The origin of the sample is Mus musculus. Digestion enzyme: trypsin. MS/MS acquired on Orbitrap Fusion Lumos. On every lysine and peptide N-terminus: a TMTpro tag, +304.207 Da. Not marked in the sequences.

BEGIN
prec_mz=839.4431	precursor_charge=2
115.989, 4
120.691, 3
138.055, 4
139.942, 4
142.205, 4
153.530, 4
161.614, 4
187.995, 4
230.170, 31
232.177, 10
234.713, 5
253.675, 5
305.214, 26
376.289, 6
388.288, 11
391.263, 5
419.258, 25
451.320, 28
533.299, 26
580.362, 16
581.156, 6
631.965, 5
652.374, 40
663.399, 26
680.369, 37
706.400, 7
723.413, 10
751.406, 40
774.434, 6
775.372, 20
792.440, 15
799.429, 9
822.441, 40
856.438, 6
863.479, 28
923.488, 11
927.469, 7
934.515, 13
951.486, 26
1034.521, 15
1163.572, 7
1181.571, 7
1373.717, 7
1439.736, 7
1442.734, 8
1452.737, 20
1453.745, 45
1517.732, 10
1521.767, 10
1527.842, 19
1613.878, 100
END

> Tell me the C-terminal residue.
Lysine, symbol K.

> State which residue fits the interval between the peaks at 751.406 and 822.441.
The difference is 71.035, which corresponds to alanine (A), residue mass 71.037.

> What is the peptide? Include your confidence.
  NNFAAEM(ox)EK - 99%

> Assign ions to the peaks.
305.214 → whole tag
391.263 → a(1)
419.258 → b(1)
451.320 → y(1)
533.299 → b(2)
580.362 → y(2)
652.374 → a(3)
663.399 → y(3)-64
680.369 → b(3)
723.413 → a(4)
751.406 → b(4)
792.440 → y(4)-64
822.441 → b(5)
856.438 → y(4)
863.479 → y(5)-64
923.488 → a(6)
927.469 → y(5)
934.515 → y(6)-64
951.486 → b(6)
1034.521 → b(7)-64
1163.572 → b(8)-64

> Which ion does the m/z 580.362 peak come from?
m/z 580.362 is y(2): the last 2 residues (EK), charge 1+.

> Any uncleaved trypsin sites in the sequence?
It has none.

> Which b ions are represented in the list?
b1, b2, b3, b4, b5 and b6.

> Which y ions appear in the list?
y1, y2, y4 and y5.